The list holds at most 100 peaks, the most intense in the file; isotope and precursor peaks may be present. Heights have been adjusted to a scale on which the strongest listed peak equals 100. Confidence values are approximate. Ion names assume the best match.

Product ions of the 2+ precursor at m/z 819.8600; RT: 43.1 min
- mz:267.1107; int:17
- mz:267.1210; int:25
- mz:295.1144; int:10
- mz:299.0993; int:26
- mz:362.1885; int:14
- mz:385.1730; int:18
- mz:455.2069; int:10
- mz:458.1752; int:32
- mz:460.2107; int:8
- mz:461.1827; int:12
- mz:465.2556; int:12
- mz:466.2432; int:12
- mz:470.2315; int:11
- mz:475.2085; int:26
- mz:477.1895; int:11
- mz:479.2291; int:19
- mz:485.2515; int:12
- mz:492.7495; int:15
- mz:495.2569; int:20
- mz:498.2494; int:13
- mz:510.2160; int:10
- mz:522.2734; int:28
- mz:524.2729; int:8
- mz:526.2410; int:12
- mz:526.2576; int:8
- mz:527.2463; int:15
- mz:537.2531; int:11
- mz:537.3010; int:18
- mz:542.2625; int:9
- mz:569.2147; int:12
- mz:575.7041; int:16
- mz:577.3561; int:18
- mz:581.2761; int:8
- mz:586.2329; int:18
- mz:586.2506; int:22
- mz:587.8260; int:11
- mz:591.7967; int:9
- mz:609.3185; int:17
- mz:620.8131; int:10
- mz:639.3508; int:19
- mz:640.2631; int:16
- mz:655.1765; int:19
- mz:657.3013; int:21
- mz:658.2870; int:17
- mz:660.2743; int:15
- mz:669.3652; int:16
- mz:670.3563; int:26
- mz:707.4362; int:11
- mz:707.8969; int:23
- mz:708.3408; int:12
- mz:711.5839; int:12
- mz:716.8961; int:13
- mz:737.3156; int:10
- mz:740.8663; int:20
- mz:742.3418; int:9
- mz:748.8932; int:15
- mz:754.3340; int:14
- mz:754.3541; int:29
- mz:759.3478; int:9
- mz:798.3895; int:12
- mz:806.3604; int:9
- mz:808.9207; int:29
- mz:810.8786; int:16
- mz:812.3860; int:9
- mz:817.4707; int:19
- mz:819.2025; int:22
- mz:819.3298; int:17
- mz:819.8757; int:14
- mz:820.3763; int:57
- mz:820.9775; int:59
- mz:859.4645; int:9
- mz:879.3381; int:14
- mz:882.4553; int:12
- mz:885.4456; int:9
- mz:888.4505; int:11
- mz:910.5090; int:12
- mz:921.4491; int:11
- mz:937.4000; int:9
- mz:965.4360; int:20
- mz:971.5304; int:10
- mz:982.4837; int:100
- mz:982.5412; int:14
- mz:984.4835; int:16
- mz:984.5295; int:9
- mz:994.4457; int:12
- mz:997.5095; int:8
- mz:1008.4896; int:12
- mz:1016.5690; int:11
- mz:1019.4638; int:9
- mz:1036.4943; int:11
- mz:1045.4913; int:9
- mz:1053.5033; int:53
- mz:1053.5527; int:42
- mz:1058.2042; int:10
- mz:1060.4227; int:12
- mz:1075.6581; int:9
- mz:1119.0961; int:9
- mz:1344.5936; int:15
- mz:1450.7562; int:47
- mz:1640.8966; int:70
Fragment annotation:
* 465.2556 = y4
* 522.2734 = y5 +G
* 798.3895 = y7 +EF
* 982.4837 = y9 +PS
* 1053.5033 = y10 +A
* 527.2463 = y10(2+)
* 754.3541 = y13(2+) +YYQ
* 295.1144 = b2 +MY
* 458.1752 = b3 +Y
* 586.2329 = b4 +Q
* 754.3340 = b6 +AP
* 965.4360 = y9-NH3
* 1036.4943 = y10-NH3
* 569.2147 = b4-NH3
* 737.3156 = b6-NH3
* 267.1210 = a2
* 810.8786 = precursor-H2O(2+)
* 819.8757 = precursor(2+)
Candidate: MYYQAPSEFGFGKN (high)
PTMs: none
Chemical formula: C76H103N17O22S
Calculated monoisotopic mass: 1637.7184 Da
Error: -7.9 ppm
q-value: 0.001

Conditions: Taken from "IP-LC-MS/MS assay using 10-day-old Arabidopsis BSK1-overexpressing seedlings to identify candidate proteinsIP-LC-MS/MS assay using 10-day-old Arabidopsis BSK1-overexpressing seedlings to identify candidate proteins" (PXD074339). Species of origin: Arabidopsis thaliana. Conditions of this sample: material: seedlings; time: 10 days; extract: anti-GFP immunoprecipitation. The proteins were cleaved with trypsin. Spectra from timsTOF Pro, fragmentation method CID.